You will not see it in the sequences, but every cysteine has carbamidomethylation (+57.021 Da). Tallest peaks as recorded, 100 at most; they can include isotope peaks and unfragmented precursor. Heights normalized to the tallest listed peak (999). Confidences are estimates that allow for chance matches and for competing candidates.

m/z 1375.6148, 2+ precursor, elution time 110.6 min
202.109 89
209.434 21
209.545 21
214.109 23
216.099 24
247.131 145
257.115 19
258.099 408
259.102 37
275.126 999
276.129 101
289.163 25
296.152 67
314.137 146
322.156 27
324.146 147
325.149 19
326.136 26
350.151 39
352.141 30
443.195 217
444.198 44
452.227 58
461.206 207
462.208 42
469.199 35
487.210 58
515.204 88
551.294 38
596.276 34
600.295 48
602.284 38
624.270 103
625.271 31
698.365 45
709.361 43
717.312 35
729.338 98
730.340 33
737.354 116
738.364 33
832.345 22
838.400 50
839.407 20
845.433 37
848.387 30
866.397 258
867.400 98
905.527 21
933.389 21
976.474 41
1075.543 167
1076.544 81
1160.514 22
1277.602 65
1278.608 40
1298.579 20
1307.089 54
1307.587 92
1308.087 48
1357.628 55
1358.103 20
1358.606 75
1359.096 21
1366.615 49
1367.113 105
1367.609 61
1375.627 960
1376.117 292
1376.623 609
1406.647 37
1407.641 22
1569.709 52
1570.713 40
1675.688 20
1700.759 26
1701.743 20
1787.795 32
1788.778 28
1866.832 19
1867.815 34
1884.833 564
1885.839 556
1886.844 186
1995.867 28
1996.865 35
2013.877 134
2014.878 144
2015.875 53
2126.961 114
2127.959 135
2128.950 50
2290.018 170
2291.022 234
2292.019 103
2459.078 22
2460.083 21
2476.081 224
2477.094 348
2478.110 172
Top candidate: HHWYLEPSMYESDVMFFVYNR
P(correct): 0.99
PTMs: none | Molecular formula: C129H172N30O34S2 | Theoretical neutral mass: 2749.2094 Da | Intensity explained: 64% | Bond coverage: 18 of 20 | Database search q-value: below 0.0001 | Measured neutral mass: 2749.215 Da | Residues the ladder does not order: S12-D13, N20-R21
Peaks accounted for: 247.13: a2; 257.12: b2-H2O; 275.13: b2; 276.13: b2 isotope; 289.16: y2; 296.15: int HW-CO; 314.14: int EPS; 322.16: int WY-CO; 324.15: int HW; 325.15: int HW isotope; 350.15: int WY; 443.20: b3-H2O; 444.20: b3-H2O isotope; 452.23: y3; 461.21: b3; 462.21: b3 isotope; 487.21: int HWY; 551.29: y4; 596.28: a4; 600.30: int HWYL; 624.27: b4; 625.27: b4 isotope; 698.37: y5; 709.36: a5; 737.35: b5; 738.36: b5 isotope; 838.40: a6; 839.41: a6 isotope; 845.43: y6; 848.39: b6-H2O; 866.40: b6; 867.40: b6 isotope; 976.47: y7; 1075.54: y8; 1076.54: y8 isotope; 1277.60: y10; 1278.61: y10 isotope; 1298.58: y20-NH3(2+); 1307.09: y20(2+); 1307.59: y20(2+) isotope; 1308.09: y20(2+) 2nd isotope; 1366.62: prec-H2O(2+); 1367.11: prec-NH3(2+); 1367.61: prec-NH3(2+) isotope; 1406.65: y11; 1407.64: y11 isotope; 1569.71: y12; 1570.71: y12 isotope; 1675.69: b13; 1700.76: y13; 1787.80: y14; 1866.83: y15-H2O; 1867.82: y15-NH3; 1884.83: y15; 1885.84: y15 isotope; 1886.84: y15 2nd isotope; 1995.87: y16-H2O; 1996.87: y16-H2O isotope; 2013.88: y16; 2014.88: y16 isotope; 2015.88: y16 2nd isotope; 2126.96: y17; 2127.96: y17 isotope; 2128.95: y17 2nd isotope; 2290.02: y18; 2291.02: y18 isotope; 2292.02: y18 2nd isotope; 2459.08: y19-NH3; 2460.08: y19-NH3 isotope

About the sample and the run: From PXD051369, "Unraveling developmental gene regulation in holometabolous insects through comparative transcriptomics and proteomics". The sample was obtained from Bombyx mori. Sample conditions: material: whole animal; time: pupa, day 3 post-pupation; stage: pupa. Protease used: trypsin. Acquisition: HCD on Orbitrap Exploris 480.